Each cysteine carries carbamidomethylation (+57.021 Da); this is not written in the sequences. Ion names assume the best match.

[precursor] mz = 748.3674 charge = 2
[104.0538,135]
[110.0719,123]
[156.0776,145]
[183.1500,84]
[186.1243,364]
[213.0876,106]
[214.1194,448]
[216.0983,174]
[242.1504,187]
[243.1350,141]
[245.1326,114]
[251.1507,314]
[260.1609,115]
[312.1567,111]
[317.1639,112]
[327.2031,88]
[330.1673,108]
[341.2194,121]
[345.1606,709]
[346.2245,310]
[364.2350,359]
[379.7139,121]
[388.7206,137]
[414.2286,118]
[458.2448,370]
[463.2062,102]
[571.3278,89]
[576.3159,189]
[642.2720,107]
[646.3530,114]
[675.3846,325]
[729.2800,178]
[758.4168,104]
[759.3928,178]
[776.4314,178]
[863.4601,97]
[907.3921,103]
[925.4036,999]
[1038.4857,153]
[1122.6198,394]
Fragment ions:
104.0538 → immonium M
110.0719 → immonium H
156.0776 → y1
186.1243 → a2
214.1194 → b2
216.0983 → GSA internal
245.1326 → ML internal
317.1639 → a3
345.1606 → b3
458.2448 → b4
463.2062 → y10++
571.3278 → b5
729.2800 → y8
907.3921 → y10-H2O
925.4036 → y10
1038.4857 → y11
Match: NVMLLPVGSADDGAH (prob. 90%)
Modifications: none
Monoisotopic mass: 1494.7137 Da
Error: +4.4 ppm
Matched intensity: 51%
Cleavages seen: 6 of 14
Protein match: Cytosolic non-specific dipeptidase (CNDP2, Q96KP4)
Organism: Homo sapiens
Stretches of unproven order: N1-V2, P6-V7, G8-A14

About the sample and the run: The sample under study is from Homo sapiens. Sample details: method: Q Exactive, LC-MS/MS. The experiment used HCD for fragmentation.